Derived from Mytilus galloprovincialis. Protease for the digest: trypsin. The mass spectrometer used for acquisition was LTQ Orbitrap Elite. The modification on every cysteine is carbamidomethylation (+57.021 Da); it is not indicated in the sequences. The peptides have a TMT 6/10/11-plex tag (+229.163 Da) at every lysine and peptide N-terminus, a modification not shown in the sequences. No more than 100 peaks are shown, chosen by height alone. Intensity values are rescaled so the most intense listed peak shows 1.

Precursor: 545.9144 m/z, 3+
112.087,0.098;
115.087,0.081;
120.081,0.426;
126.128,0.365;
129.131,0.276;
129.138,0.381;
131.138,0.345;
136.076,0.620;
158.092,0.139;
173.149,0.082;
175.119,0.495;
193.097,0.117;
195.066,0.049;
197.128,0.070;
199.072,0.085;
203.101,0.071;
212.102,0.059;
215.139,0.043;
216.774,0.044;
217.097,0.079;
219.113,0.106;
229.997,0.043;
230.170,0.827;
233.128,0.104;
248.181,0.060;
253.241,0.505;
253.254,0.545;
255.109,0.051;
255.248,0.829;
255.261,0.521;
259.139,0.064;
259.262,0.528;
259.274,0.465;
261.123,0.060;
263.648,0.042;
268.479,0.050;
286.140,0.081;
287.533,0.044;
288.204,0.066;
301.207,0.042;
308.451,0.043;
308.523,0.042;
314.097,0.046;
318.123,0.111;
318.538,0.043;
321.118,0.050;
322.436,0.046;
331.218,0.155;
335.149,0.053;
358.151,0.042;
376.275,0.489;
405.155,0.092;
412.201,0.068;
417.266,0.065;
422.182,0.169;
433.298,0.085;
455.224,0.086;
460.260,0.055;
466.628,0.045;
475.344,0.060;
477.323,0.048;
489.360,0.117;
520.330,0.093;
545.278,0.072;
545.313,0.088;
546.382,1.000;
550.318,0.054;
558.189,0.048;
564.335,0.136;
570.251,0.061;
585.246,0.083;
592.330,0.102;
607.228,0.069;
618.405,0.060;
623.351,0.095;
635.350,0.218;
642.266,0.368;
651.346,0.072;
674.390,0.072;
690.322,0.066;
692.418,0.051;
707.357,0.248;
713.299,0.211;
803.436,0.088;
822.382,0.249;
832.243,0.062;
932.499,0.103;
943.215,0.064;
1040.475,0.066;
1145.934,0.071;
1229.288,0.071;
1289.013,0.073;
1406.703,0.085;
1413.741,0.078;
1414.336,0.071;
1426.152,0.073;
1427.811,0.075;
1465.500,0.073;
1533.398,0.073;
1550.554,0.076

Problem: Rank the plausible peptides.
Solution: TNFDDTAGYSCR
Probability: 0.99

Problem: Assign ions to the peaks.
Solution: y1 +R 175.119, y2 +C 335.149, y3 +S 422.182, y4 +Y 585.246, y5 +G 642.266, y6 +A 713.299, b1 +T 331.218, b3 +NF 592.330, b4 +D 707.357, b5 +D 822.382, y1-NH3 158.092, y2-NH3 318.123, y3-NH3 405.155, a2 417.266, a3 564.335, Imm-R-NH3 112.087, Imm-F 120.081, Imm-Y 136.076, intact tag 230.170, reporter ion 126.128, reporter ion 129.131, reporter ion 129.138, reporter ion 131.138

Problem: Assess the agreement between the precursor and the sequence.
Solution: Computed m/z 545.9139, giving +1.0 ppm error.

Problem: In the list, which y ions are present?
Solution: y1, y2, y3, y4, y5 and y6.

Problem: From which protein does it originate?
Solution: Uncharacterized protein (MGAL_10B064227, A0A8B6HLY7), residues 154 to 165; number of other genes with the same peptide: 1.